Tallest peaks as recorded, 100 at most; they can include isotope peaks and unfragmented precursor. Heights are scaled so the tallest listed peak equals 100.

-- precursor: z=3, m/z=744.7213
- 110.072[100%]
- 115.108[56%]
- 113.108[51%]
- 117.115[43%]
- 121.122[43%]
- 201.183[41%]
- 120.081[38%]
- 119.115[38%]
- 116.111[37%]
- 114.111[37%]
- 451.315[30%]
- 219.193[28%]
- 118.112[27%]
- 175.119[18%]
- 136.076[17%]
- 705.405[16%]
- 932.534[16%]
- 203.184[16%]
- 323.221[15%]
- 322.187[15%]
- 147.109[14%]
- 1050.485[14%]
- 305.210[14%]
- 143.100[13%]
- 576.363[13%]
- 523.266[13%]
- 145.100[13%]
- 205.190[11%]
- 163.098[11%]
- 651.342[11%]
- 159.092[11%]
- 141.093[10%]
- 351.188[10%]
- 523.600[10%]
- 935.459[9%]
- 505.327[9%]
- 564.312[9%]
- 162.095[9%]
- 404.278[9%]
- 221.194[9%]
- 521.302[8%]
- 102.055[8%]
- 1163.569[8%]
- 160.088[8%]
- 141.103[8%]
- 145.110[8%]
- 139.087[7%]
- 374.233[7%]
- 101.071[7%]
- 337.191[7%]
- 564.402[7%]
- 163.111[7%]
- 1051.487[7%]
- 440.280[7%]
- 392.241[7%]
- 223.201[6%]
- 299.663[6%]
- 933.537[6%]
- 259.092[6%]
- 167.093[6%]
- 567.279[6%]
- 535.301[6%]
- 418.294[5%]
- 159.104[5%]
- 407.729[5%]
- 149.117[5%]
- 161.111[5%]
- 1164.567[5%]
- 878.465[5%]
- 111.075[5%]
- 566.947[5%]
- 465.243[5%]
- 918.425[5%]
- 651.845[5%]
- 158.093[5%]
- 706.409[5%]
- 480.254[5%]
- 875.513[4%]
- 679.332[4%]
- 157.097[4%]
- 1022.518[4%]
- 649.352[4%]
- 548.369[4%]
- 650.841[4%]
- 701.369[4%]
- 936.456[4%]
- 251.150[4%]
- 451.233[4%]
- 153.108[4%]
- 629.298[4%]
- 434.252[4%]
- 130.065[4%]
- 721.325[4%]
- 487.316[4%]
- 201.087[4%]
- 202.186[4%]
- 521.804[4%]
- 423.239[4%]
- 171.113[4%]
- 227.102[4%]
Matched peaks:
m/z 175.119: y(1)+
m/z 322.187: y(2)+
m/z 451.233: y(3)+
m/z 679.332: y(5)+
m/z 935.459: y(7)+
m/z 1050.485: y(8)+
m/z 1163.569: y(9)+
m/z 392.241: b(1)+
m/z 505.327: b(2)+
m/z 576.363: b(3)+
m/z 705.405: b(4)+
m/z 875.513: b(6)+
m/z 932.534: b(7)+
m/z 535.301: b(8)++
m/z 649.352: b(10)++
m/z 158.093: y(1)-NH3+
m/z 918.425: y(7)-NH3+
m/z 487.316: b(2)-H2O+
m/z 548.369: a(3)+
m/z 101.071: Imm-Q
m/z 102.055: Imm-E
m/z 110.072: Imm-H
m/z 305.210: whole tag
m/z 113.108: reporter ion
m/z 114.111: reporter ion
m/z 115.108: reporter ion
m/z 116.111: reporter ion
m/z 117.115: reporter ion
m/z 118.112: reporter ion
m/z 119.115: reporter ion
m/z 121.122: reporter ion
m/z 111.075: Imm-H 13C
m/z 706.409: b(4)+ 13C
m/z 933.537: b(7)+ 13C
m/z 936.456: y(7)+ 13C
m/z 1051.487: y(8)+ 13C
m/z 1164.567: y(9)+ 13C
Candidates, best first: {"(itraq8)-SLAELGGHLDQQVEEFR": 0.99}
Modifications: an iTRAQ 8-plex tag on the N-terminus | Molecular formula: C90[13C]7H154N27[15N]O32 | Monoisotopic mass: 2231.1489 Da | Precursor error: -3.1 ppm | Share of listed intensity explained: 54%

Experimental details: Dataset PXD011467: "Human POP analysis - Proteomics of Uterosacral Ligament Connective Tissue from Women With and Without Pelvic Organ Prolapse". The sample analysed here came from Homo sapiens. Digestion protease: trypsin. Instrument | Q Exactive.